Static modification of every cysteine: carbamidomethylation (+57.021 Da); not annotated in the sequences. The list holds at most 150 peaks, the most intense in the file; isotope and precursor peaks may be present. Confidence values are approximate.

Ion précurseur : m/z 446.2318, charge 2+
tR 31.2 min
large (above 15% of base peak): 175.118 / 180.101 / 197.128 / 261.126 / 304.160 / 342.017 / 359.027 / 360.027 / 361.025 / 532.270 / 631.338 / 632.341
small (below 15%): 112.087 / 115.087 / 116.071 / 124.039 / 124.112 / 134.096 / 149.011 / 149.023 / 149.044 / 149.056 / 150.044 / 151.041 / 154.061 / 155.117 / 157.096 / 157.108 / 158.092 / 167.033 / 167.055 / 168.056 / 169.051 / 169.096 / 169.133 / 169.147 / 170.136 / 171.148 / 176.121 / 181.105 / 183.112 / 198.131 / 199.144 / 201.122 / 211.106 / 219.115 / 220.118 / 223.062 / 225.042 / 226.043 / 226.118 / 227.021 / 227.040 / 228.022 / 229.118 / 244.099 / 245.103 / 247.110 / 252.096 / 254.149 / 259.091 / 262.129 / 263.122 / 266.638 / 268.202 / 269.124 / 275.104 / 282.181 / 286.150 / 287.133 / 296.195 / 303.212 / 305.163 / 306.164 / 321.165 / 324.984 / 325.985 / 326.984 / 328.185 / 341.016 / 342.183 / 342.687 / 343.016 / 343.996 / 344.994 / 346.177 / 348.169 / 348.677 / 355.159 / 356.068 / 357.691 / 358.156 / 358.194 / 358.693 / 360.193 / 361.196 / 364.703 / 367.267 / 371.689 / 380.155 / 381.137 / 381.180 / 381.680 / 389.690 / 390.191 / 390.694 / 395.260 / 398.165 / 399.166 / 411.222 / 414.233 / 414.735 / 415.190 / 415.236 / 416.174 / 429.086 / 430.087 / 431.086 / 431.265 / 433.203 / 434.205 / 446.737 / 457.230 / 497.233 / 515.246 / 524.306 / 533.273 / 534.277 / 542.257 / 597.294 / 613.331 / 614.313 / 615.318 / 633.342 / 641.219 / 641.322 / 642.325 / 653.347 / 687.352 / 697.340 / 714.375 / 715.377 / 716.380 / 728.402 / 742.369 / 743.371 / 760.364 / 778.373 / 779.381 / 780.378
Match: LM[Oxidation]VVEER
Chance of being right: 0.99
Calculated monoisotopic mass: 890.4532 Da; Species: Homo sapiens; Order taken from the database: none
Identified fragments:
- immonium R-NH3, 112.087
- y1-H2O, 157.108
- y1-NH3, 158.092
- int VV-CO, 171.148
- y1, 175.118
- y1 13C, 176.121
- b2-CH4SO, 197.128
- b2-CH4SO 13C, 198.131
- int VV, 199.144
- int VE-CO, 201.122
- int VE-H2O, 211.106
- int M[Oxidation]V-CO, 219.115
- int M[Oxidation]V-CO 13C, 220.118
- int VE, 229.118
- int M[Oxidation]V, 247.110
- int EE, 259.091
- b2, 261.126
- b2 13C, 262.129
- y4^2, 266.638
- y2-H2O, 286.150
- y2-NH3, 287.133
- b3-CH4SO, 296.195
- y2, 304.160
- y2 13C, 305.163
- y2 13C2, 306.164
- int VVE, 328.185
- b3-H2O, 342.183
- int M[Oxidation]VV, 346.177
- y6-CH4SO^2, 357.691
- y6-CH4SO^2 13C, 358.194
- y6-CH4SO^2 13C2, 358.693
- b3, 360.193
- b3 13C, 361.196
- y6-NH3^2, 381.180
- y6^2, 389.690
- y6^2 13C, 390.191
- y6^2 13C2, 390.694
- p-CH4SO^2, 414.233
- p-CH4SO^2 13C, 414.735
- y3-H2O, 415.190
- p-CH4SO^2 13C2, 415.236
- y3-NH3, 416.174
- y3, 433.203
- y3 13C, 434.205
- int VVEE, 457.230
- y4-NH3, 515.246
- b5-CH4SO, 524.306
- y4, 532.270
- y4 13C, 533.273
- y4 13C2, 534.277
- y5-H2O, 613.331
- y5-NH3, 614.313
- y5-NH3 13C, 615.318
- y5, 631.338
- y5 13C, 632.341
- y5 13C2, 633.342
- b6-CH4SO, 653.347
- y6-CH4SO, 714.375
- y6-CH4SO 13C, 715.377
- y6-CH4SO 13C2, 716.380
- y6-H2O, 760.364
- y6, 778.373
- y6 13C, 779.381
- y6 13C2, 780.378

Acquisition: Organism of origin: Homo sapiens. Proteolysis was carried out with trypsin. Spectra were acquired by HCD fragmentation.